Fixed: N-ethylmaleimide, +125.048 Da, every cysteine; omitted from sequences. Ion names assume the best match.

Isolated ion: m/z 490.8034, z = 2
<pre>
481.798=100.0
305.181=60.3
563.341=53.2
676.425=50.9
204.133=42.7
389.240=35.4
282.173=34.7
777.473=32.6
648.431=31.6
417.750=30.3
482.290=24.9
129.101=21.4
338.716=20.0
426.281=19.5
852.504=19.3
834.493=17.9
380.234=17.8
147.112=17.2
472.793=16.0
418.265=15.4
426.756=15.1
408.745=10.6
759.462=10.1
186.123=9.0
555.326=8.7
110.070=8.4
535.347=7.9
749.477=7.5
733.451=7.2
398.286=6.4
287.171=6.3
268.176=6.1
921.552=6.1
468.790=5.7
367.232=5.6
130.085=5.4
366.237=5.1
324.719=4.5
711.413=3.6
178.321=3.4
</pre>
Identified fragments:
147.112 y1+
204.133 y2+
305.181 y3+
418.265 y4+
555.326 y5+
711.413 y7+
426.281 b4+
563.341 b5+
282.173 b5++
676.425 b6+
338.716 b6++
777.473 b7+
389.240 b7++
834.493 b8+
417.750 b8++
129.101 y1-H2O+
130.085 y1-NH3+
186.123 y2-H2O+
287.171 y3-H2O+
759.462 b7-H2O+
380.234 b7-H2O++
408.745 b8-H2O++
398.286 a4+
535.347 a5+
648.431 a6+
749.477 a7+
481.798 parent-H2O++
482.290 parent-NH3++
110.070 imm H
Top hit: RIGVHLTGK [0.99]
Chemical formula: C43H77N15O11
Monoisotopic mass: 979.5927 Da
Precursor error: -0.5 ppm
Explained intensity: 88%
Backbone bonds with an ion: 6 of 8
Neutral mass: 979.592 Da
Residues whose order the peaks leave open: R1-I2, G3-V4

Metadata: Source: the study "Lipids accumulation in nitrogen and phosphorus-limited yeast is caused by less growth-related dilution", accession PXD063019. The study's record names Yarrowia lipolytica and Rhodotorula toruloides. Experimental condition: strain: IFO0880; material: cells; method: label-free data-dependent acquisition, Orbitrap Fusion Lumos. The proteins were cleaved with trypsin. Fragmented by HCD.